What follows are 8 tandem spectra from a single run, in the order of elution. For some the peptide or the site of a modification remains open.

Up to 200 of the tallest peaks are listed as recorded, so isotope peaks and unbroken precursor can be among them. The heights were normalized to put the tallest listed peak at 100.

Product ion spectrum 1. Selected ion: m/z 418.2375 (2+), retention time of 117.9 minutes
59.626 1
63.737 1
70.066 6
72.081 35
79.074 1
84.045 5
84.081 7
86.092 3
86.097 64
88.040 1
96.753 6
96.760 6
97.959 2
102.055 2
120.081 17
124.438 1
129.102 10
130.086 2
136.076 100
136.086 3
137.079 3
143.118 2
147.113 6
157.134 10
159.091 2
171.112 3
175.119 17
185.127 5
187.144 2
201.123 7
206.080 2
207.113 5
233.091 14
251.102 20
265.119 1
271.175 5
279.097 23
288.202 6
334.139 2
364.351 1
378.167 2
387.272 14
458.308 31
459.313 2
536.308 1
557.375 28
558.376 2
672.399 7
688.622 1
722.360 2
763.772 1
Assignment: not identified

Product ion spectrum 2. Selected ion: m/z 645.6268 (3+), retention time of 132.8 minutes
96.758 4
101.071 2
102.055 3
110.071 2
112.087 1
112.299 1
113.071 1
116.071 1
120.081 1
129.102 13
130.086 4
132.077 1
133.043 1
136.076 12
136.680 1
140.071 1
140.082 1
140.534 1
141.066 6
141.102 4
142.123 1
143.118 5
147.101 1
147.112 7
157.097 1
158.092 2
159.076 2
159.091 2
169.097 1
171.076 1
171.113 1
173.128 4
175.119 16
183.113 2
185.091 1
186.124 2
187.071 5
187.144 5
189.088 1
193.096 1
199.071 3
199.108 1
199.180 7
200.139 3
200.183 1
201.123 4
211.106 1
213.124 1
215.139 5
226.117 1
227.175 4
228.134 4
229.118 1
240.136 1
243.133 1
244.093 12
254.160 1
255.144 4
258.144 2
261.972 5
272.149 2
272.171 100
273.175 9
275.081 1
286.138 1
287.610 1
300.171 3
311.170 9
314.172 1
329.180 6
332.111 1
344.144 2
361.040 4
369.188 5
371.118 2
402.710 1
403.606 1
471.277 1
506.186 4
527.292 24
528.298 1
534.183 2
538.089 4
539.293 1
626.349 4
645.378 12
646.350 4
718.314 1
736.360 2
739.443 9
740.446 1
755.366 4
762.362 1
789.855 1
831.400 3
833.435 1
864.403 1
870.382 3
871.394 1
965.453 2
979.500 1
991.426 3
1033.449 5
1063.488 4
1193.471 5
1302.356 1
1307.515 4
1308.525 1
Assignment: ADGLNC[Carbamidomethyl]YDESGLPRDPR
ID confidence: 80%
Assignments: y2 = 272.17, y1 = 175.12, b3 = 244.09, Imm-Y = 136.08, y2 M+1 = 273.18, y3-H2O = 369.19, int(GL-CO) = 143.12, b2 = 187.07, int(LN) = 228.13, y2-NH3 = 255.14, int(LN-CO) = 200.14, Imm-E = 102.06, y1-NH3 = 158.09, int(SGL) = 258.14, a2 = 159.08, int(NC[Carbamidomethyl]) = 275.08, y13²⁺ = 789.86, int(GL) = 171.11, int(DES) = 332.11, int(SGL-H2O) = 240.14, y2-H2O = 254.16, int(DGL) = 286.14, Imm-R-NH3 = 112.09, Imm-C(cam) = 133.04

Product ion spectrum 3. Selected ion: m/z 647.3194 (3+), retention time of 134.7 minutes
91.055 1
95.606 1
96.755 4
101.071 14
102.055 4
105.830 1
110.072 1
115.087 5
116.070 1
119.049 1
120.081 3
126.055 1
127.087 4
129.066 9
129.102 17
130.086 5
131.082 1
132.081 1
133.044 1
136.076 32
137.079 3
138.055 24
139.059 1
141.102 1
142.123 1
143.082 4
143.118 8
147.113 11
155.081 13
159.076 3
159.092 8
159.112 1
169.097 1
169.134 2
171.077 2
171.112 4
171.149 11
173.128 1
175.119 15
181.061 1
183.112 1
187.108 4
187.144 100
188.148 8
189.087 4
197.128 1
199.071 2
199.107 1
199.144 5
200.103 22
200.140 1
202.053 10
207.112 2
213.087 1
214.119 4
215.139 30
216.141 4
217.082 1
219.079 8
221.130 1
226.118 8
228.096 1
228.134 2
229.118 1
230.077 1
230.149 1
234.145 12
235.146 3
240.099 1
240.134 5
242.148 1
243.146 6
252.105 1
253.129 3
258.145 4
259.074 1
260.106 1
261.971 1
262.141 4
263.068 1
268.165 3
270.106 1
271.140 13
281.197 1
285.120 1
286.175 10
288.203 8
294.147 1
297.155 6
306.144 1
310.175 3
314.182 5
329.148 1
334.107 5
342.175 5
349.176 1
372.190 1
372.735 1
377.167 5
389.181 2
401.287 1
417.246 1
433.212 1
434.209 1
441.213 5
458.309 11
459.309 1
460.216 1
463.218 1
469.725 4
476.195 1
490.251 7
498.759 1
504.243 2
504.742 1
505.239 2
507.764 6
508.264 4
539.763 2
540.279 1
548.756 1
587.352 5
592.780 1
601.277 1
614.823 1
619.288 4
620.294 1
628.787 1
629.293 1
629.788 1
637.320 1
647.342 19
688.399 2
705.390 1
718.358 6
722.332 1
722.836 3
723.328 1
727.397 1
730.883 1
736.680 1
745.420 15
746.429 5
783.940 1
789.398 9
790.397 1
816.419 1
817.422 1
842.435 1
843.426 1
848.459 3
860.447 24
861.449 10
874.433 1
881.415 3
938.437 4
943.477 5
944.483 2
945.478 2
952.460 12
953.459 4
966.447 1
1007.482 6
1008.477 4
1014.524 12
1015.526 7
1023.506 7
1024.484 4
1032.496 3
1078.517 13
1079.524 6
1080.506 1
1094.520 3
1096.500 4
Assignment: TFQQFPITEFPEVNDK
ID confidence: 25%
Assignments: y1-H2O = 129.10, Imm-Q = 101.07, y9 = 1078.52, y1 = 147.11, y12²⁺ = 718.36, y9 M+1 = 1079.52, y6-H2O²⁺ = 342.18, y1-NH3 = 130.09, Imm-E = 102.06, y2 = 262.14, Imm-F = 120.08, y9²⁺ = 539.76, b8-H2O = 945.48, b4 = 505.24, a2 = 221.13

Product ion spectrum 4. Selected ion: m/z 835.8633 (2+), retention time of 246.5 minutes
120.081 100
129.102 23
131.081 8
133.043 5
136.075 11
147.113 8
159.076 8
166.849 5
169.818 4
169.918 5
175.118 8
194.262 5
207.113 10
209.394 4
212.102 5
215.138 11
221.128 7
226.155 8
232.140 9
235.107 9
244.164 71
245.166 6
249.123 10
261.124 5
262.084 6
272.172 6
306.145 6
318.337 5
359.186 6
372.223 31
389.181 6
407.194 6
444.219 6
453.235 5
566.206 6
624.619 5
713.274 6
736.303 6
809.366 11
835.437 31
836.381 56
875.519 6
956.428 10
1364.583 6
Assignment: unassigned

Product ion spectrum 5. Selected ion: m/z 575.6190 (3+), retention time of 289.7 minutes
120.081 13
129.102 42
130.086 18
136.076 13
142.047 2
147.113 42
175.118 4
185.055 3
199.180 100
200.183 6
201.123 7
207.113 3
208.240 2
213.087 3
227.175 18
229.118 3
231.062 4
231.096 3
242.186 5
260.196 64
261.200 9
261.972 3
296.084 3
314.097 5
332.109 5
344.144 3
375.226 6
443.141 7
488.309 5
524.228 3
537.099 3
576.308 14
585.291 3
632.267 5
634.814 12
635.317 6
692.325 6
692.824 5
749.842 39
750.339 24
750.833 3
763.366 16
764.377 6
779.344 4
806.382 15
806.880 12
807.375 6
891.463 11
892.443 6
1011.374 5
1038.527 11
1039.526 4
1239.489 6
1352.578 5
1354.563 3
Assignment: unassigned

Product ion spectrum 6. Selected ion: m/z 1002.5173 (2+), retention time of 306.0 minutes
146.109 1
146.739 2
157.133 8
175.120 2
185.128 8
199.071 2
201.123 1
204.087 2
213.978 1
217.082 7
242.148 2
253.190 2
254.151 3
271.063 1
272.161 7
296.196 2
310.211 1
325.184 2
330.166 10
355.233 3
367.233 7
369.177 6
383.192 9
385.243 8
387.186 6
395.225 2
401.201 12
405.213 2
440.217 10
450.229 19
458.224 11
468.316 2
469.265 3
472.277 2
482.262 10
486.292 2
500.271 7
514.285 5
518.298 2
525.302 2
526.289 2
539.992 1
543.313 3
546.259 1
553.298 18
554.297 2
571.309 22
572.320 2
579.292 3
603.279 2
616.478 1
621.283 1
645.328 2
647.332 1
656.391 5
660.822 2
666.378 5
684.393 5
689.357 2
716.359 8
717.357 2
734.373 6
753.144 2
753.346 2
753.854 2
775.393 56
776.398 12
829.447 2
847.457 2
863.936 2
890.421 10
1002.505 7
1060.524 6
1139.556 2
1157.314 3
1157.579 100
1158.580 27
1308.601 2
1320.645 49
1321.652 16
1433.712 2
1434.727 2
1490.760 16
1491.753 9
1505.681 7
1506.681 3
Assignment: no reliable match

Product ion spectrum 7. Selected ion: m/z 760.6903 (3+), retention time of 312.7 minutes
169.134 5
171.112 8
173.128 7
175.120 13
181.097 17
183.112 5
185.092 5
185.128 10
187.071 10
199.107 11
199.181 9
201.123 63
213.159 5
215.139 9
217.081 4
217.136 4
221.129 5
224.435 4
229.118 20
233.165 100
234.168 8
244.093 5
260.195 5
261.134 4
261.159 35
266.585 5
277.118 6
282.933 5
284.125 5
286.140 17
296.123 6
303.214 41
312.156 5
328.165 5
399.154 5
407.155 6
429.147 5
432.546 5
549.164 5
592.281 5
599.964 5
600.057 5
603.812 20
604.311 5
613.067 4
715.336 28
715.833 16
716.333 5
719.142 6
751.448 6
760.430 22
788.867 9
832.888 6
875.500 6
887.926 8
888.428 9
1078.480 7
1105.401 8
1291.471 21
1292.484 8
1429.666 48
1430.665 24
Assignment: unknown

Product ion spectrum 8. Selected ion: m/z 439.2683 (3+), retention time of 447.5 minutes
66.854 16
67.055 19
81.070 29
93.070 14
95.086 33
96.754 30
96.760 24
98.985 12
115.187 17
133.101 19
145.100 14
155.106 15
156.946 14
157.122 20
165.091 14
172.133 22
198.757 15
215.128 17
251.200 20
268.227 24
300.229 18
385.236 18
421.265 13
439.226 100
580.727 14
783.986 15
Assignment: SGKKDIIVLNTK
ID confidence: 25%
Assignments: b8²⁺ = 421.27

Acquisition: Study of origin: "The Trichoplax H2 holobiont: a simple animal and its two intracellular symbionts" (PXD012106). Organism: Trichoplax sp. H2. FASP digestion of pooled Trichoplax (10 or 30 animals), 0.8-3 ug peptide, nanoLC 75 cm C18 column with 460 min gradient, Q Exactive Plus. Experimental condition: material: whole animals. The enzyme used for digestion was trypsin. Peptide fragmentation: HCD.